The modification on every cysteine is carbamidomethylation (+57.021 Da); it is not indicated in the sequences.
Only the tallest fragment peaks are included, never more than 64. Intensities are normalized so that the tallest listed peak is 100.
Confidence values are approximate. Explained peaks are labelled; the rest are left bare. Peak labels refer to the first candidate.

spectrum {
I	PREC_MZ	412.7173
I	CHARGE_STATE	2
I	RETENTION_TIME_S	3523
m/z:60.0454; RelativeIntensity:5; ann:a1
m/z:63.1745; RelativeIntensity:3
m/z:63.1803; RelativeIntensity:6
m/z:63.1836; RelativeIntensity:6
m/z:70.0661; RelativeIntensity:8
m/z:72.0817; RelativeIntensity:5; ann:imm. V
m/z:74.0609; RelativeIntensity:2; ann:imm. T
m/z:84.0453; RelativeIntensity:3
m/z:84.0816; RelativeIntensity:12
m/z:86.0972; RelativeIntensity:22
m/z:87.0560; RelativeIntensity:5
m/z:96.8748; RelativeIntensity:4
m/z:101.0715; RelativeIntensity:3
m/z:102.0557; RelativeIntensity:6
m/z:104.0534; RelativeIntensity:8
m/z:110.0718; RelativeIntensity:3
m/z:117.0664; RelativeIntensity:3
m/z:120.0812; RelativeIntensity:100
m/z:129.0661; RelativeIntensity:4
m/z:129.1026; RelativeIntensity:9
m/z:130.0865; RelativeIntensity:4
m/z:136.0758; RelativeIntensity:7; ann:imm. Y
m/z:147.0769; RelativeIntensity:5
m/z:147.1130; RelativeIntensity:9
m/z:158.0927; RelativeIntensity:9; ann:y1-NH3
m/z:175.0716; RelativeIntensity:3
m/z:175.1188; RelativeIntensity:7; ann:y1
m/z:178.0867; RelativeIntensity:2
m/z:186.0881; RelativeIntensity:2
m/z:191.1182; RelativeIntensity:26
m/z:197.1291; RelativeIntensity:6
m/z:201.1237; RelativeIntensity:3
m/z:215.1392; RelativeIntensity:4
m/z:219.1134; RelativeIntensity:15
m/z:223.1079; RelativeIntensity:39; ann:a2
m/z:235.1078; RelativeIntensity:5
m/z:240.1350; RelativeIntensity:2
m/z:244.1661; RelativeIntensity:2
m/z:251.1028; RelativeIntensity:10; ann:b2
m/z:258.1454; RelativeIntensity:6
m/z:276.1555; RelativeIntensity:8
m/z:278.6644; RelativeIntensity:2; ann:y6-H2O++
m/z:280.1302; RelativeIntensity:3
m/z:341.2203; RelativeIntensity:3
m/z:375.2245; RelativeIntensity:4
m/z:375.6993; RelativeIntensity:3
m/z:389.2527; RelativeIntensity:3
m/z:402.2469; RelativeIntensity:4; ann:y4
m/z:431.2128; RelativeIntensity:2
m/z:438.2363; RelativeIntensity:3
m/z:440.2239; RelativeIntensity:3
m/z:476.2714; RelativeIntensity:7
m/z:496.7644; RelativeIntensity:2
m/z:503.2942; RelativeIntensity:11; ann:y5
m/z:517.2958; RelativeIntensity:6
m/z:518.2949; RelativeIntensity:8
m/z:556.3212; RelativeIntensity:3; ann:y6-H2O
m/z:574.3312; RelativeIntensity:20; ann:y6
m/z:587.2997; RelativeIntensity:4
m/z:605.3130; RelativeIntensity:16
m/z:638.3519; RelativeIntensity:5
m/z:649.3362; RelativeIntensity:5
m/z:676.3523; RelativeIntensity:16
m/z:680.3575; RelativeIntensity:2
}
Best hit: SYATAVGR, probability 98%
Modifications: none
Elemental formula: C35H57N11O12
Theoretical neutral mass: 823.4188 Da
Precursor mass error: +1.5 ppm
Share of listed intensity explained: 24%
Bond coverage: 4 of 7

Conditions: The peptides come from proteins digested with trypsin. The mass spectrometer used was Q Exactive, with HCD as the fragmentation method.